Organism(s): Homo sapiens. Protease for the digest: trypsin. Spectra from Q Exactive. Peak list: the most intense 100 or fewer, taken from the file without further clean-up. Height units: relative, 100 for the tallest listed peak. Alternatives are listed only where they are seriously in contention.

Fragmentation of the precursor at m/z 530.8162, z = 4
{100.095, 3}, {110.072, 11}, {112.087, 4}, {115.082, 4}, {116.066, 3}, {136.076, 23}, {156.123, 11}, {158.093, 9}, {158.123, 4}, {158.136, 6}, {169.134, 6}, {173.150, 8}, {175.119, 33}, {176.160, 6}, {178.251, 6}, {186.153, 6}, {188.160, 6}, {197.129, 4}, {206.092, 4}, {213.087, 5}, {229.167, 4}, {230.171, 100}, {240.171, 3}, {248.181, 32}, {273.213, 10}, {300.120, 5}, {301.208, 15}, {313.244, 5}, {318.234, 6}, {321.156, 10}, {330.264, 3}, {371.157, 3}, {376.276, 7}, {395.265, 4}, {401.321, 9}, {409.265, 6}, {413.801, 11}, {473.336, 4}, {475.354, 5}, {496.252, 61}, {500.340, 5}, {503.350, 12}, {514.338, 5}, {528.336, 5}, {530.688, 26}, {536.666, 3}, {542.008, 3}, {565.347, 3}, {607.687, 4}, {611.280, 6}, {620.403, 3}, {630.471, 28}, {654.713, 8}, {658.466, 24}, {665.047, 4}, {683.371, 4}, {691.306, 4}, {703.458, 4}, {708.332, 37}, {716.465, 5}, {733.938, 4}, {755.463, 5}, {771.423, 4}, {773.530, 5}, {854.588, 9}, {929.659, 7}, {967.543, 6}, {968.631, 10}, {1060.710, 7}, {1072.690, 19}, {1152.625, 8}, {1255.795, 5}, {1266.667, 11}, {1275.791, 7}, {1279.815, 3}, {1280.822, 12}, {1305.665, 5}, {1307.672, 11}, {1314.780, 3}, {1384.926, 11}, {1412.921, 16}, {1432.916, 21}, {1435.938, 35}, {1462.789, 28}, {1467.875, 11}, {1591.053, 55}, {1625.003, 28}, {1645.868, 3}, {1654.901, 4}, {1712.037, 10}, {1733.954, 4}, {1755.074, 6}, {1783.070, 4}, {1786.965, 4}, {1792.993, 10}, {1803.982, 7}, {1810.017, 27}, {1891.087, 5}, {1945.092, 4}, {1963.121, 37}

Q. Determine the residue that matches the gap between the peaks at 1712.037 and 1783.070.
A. The gap amounts to 71.033; the matching residue is alanine (A) at residue mass 71.037.

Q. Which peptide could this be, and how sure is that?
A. (tmt)-AK(tmt)PVNSK(tmt)PDSAYR - 0.99

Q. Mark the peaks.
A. 175.12 -> y1 +R; 496.25 -> y4 +SAY; 611.28 -> y5 +D; 708.33 -> y6 +P; 1152.63 -> y8 +SK(tmt); 1266.67 -> y9 +N; 683.37 -> y10²⁺ +V; 1462.79 -> y11 +P; 301.21 -> b1 +(tmt)-A; 658.47 -> b2 +K(tmt); 854.59 -> b4 +PV; 968.63 -> b5 +N; 528.34 -> b6²⁺ +S; 1412.92 -> b7 +K(tmt); 1625.00 -> b9 +PD; 1712.04 -> b10 +S; 1783.07 -> b11 +A; 158.09 -> y1-NH3; 321.16 -> y2-NH3; 691.31 -> y6-NH3; 273.21 -> a1; 630.47 -> a2; 1384.93 -> a7; 1755.07 -> a11; 300.12 -> int PDS; 371.16 -> int PDSA; 755.46 -> int PVNSK(tmt); 112.09 -> imm. R-NH3; 136.08 -> imm. Y; 230.17 -> intact tag

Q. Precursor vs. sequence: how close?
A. The theoretical m/z is 530.8162, which gives an error of -0.1 ppm.

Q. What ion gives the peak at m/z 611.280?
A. At m/z 611.280 the ion is y5, which denotes the last 5 residues (DSAYR), charge 1+.

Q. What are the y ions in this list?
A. y1, y4, y5, y6, y8, y9, y10 and y11.